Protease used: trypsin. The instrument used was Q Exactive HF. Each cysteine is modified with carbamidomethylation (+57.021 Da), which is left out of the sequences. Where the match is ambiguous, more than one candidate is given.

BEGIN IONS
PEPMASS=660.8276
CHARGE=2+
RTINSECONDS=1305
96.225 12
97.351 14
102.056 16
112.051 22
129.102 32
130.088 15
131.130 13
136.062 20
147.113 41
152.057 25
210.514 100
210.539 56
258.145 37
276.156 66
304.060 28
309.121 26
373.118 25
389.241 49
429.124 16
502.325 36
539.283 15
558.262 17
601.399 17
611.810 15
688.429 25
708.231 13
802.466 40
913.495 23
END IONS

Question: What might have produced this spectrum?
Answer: ENM(ox)QNSVLIEK
Certainty: confident

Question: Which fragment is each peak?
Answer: a1 = 102.056; y1-H2O = 129.102; y1-NH3 = 130.088; y1 = 147.113; y2-H2O = 258.145; y2 = 276.156; b3-H2O = 373.118; y3 = 389.241; y4 = 502.325; y9++ = 539.283; y5 = 601.399; y6 = 688.429; y7 = 802.466; y8-NH3 = 913.495

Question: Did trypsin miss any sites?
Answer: None present.

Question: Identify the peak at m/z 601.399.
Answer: m/z 601.399, ion y5, the last 5 residues (VLIEK), charge 1+.

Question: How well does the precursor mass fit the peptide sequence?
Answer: We calculate m/z 660.8268, so the error is +1.2 ppm.

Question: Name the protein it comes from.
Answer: Heat shock protein 75, putative (TGME49_292920, A0A125YFW3), residues 490 to 500.